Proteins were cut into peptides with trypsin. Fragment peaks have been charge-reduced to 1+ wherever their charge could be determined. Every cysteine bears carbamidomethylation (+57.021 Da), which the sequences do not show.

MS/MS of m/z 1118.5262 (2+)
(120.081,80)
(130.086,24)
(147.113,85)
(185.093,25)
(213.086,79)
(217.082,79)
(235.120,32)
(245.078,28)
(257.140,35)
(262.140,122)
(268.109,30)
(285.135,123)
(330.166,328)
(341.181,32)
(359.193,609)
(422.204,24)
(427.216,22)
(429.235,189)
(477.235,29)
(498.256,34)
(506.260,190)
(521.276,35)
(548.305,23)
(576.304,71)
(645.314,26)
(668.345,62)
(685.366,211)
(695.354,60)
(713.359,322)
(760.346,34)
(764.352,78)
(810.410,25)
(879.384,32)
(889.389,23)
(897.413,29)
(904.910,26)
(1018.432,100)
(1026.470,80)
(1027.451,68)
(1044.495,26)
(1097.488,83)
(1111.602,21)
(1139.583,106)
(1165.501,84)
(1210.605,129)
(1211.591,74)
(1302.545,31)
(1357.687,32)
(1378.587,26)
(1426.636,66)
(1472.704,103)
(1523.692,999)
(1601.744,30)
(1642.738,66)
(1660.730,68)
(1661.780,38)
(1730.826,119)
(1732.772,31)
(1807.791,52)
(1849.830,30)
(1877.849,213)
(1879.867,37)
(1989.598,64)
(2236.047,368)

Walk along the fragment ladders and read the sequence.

Precursor m/z = 1118.5262, charge = 2+, neutral mass = 2235.038 Da.

y-ion series, C-terminus onward, starting at 19.018 (water plus a proton):
y1 147.113: +128.095 = K
y2 262.140: +115.027 = D
y3 359.193: +97.053 = P
y4 506.260: +147.067 = F
y6 764.352: +258.092 = tentatively E + E
y7 879.384: +115.032 = D
y9 1097.488: +218.104 = a gap, perhaps A + F
y? 1426.636: +329.148 = a stretch of undetermined residues
y? 1523.692: +97.056 = P
How far from the last y ion to MH+? 712.35 = a stretch of undetermined residues

Take a proton (1.007) as the start and read the b series from the N-terminus:
b2 217.082: +216.075 = a gap, perhaps D + T, or E + S
b3 330.166: +113.084 = L/I
b4 429.235: +99.069 = V
b5 576.304: +147.069 = F
b6 713.359: +137.055 = H
b7 810.410: +97.051 = P
b9 1026.470: +216.060 = a gap, perhaps D + T, or E + S
b11 1210.605: +184.135 = a gap, perhaps A + L/I
b12 1357.687: +147.082 = F
b13 1472.704: +115.017 = D
b14 1601.744: +129.040 = E
b16 1877.849: +276.105 = a gap, perhaps E + F
From the last b ion to the whole peptide (MH+, less water): 340.19 = a stretch of undetermined residues

Between the cleavages of b 1026.470 and y 1097.488, by the precursor mass: 113.09 = L/I
Between the cleavages of b 1210.605 and y 1097.488, by the precursor mass: 71.04 = A
Between the cleavages of b 1601.744 and y 506.260, by the precursor mass: 129.05 = E

Result: <gap 216.075>LVFHP<gap 216.060>LAFDEEFPDK, incomplete where a mass is shown. Each L may be isoleucine.

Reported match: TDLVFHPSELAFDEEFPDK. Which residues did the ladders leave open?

216.075: TD, 216.075 by calculation
216.060: SE, 216.075 by calculation
The peptide's calculated mass is 2235.037 Da.

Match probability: 99%
Fragment ions: y1 = 147.11 | y2 = 262.14 | y3 = 359.19 | y4 = 506.26 | y6 = 764.35 | y7 = 879.38 | y9 = 1097.49 | y12 = 1426.64 | y13 = 1523.69 | y14 = 1660.73 | y15 = 1807.79 | b2 = 217.08 | b3 = 330.17 | b4 = 429.24 | b5 = 576.30 | b6 = 713.36 | b7 = 810.41 | b9 = 1026.47 | b10 = 1139.58 | b11 = 1210.61 | b12 = 1357.69 | b13 = 1472.70 | b14 = 1601.74 | b16 = 1877.85 | y1-NH3 = 130.09 | y3-H2O = 341.18 | y14-H2O = 1642.74 | b6-H2O = 695.35 | a5 = 548.31 | a6 = 685.37 | precursor = 2236.05 | internal PS = 185.09 | internal PD = 213.09 | internal HP = 235.12 | internal DE = 245.08 | internal FH-CO = 257.14 | internal FH = 285.14 | internal PSEL = 427.22 | internal PSELA = 498.26 | imm F = 120.08